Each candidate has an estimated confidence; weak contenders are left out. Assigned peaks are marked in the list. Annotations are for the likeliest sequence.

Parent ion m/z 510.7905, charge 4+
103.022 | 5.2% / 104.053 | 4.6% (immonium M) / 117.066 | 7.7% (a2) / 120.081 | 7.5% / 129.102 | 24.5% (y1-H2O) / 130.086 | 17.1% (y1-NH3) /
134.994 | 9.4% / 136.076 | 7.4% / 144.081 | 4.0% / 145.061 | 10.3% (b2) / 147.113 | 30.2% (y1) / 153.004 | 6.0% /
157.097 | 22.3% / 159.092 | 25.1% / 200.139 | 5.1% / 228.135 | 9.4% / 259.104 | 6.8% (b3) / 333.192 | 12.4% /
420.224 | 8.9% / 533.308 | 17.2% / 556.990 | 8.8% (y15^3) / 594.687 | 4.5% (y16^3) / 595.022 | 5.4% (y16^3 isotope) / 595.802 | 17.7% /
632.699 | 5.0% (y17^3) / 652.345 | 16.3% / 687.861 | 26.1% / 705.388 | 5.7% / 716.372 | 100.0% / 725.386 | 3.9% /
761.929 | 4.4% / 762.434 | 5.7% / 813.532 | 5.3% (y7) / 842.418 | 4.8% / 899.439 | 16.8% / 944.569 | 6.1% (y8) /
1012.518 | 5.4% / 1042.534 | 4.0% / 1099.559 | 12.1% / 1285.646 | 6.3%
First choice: SGNITARDPAIMGLRNILK 90%
Modifications: none
Elemental formula: C87H154N28O26S
Monoisotopic mass: 2039.1310 Da
Error: +0.9 ppm
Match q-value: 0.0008
Precursor neutral mass: 2039.133 Da
Residues the ladder does not order: S1-G2, T5-I11, G13-L18

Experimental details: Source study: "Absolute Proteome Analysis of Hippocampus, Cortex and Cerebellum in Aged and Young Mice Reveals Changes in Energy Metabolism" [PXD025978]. Species sampled: Mus musculus. Proteins were proteolysed with trypsin. The measurements used Q Exactive HF as the mass spectrometer and HCD for fragmentation.